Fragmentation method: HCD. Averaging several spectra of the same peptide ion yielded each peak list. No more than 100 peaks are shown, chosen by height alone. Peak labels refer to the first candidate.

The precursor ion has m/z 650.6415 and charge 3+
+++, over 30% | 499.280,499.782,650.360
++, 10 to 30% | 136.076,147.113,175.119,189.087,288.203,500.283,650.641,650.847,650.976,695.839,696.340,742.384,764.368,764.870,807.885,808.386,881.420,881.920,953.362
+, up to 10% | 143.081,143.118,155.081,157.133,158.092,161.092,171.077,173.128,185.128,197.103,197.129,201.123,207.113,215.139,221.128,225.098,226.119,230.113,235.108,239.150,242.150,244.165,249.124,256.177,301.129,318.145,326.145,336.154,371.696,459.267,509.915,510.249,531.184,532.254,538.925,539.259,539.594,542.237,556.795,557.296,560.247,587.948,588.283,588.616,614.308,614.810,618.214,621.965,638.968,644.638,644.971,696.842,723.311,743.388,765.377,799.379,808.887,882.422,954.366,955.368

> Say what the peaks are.
175.119 y1
459.267 y4
742.384 y7
371.696 y7(2+)
499.280 y9(2+)
556.795 y10(2+)
614.308 y11(2+)
695.839 y12(2+)
764.368 y13(2+)
807.885 y14(2+)
538.925 y14(3+)
881.420 y15(2+)
587.948 y15(3+)
189.087 b2
336.154 b3
560.247 b5
723.311 b6
953.362 b8
158.092 y1-NH3
799.379 y14-NH3(2+)
171.077 b2-H2O
318.145 b3-H2O
542.237 b5-H2O
161.092 a2
532.254 a5
644.638 precursor-H2O(3+)
650.641 precursor(3+)
155.081 int(PG)
197.103 int(SH-CO)
207.113 int(FS-CO)
221.128 int(TF-CO)
225.098 int(SH)
235.108 int(FS)
249.124 int(TF)
256.177 int(VR)
301.129 int(HY)
531.184 int(HYDD)
136.076 imm Y
499.782 y9(2+) isotope
500.283 y9(2+) 2nd isotope
539.259 y14(3+) isotope
539.594 y14(3+) 2nd isotope
557.296 y10(2+) isotope
588.283 y15(3+) isotope
588.616 y15(3+) 2nd isotope
614.810 y11(2+) isotope
644.971 precursor-H2O(3+) isotope
650.976 precursor(3+) isotope
696.340 y12(2+) isotope
696.842 y12(2+) 2nd isotope
743.388 y7 isotope
764.870 y13(2+) isotope
765.377 y13(2+) 2nd isotope
808.386 y14(2+) isotope
808.887 y14(2+) 2nd isotope
881.920 y15(2+) isotope
882.422 y15(2+) 2nd isotope
954.366 b8 isotope
955.368 b8 2nd isotope

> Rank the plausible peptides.
STFSHYDDVRPGEVGQR
Probability: 99%